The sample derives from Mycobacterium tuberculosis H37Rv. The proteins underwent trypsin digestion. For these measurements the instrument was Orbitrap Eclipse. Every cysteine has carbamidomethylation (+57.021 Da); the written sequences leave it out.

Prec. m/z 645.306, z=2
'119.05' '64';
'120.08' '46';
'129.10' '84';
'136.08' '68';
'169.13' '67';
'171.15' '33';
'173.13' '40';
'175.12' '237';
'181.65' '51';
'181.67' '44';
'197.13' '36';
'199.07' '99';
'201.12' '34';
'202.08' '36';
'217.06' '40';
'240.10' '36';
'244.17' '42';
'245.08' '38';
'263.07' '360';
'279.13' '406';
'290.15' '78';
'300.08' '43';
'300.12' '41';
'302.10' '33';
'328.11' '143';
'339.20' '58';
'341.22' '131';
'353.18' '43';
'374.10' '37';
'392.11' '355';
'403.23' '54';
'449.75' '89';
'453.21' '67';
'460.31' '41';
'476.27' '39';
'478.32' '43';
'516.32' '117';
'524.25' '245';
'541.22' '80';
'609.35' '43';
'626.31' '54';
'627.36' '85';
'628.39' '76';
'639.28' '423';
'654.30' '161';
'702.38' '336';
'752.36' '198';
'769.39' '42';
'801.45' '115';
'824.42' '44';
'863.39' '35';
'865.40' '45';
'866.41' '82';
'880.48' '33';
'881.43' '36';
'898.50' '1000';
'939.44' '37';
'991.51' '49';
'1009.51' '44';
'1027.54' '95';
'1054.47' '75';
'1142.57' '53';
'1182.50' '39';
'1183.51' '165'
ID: M[+15.9949]DEPVGELLDR (almost certain)
Bond coverage: 9 of 10
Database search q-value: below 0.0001
Residues the ladder does not order: G6-E7
Peaks accounted for: y1 175.12, y2 290.15, y3 403.23, y4 516.32, y6 702.38, y7 801.45, y8 898.50, y8^2 449.75, y9 1027.54, y10 1142.57, b2 263.07, b3 392.11, b2-64 199.07, b3-64 328.11, b3-18 374.10, internal-PV-28 169.13, internal-PV 197.13, internal-DE 245.08